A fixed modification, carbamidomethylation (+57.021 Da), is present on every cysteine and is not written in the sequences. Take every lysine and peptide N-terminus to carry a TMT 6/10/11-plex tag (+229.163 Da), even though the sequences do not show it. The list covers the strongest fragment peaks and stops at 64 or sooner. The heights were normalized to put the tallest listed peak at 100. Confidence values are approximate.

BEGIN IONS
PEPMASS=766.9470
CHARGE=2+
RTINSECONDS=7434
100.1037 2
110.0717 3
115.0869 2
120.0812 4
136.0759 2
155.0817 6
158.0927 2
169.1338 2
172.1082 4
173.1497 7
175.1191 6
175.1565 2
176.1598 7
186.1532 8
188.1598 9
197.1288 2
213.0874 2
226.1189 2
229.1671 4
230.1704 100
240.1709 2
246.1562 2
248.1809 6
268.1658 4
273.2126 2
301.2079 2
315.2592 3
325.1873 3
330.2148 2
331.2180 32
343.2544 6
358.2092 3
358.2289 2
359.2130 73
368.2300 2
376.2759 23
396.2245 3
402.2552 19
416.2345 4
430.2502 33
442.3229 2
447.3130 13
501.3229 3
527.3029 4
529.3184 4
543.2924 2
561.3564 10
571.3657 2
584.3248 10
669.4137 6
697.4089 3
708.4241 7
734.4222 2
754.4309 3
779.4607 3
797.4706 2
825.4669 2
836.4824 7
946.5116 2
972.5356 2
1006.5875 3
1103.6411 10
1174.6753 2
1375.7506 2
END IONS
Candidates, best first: {"EAPGLGAFNAK": 0.99}
PTMs: only the fixed ones
Formula: C64[13C]8H115N15[15N]2O19
Monoisotopic mass: 1531.8764 Da
Error: +2.0 ppm
Explained intensity: 77%
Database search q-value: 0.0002
Fragment annotation: 230.17 is tag ion; 359.21 is b1; 430.25 is b2; 331.22 is a1; 376.28 is y1; 402.26 is a2; 447.31 is y2; 584.32 is b4; 561.36 is y3; 1103.64 is y9; 708.42 is y4; 836.48 is y6; 155.08 is int PG; 669.41 is a5; 268.17 is int PGL; 120.08 is imm F; 527.30 is b3; 396.22 is int PGLGA; 754.43 is b6; 325.19 is int PGLG; 697.41 is b5; 779.46 is y5; 1006.59 is y8; 825.47 is b7; 1174.68 is y10; 543.29 is int PGLGAF; 226.12 is int APG; 797.47 is a7; 972.54 is b8

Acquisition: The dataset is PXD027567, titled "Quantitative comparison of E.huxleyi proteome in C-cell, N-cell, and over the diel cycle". Sample from Emiliania huxleyi. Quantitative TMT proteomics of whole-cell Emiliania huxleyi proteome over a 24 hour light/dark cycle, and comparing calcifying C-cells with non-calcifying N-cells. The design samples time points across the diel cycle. The protease used was trypsin. Fragment spectra were generated by HCD and measured on Q Exactive HF.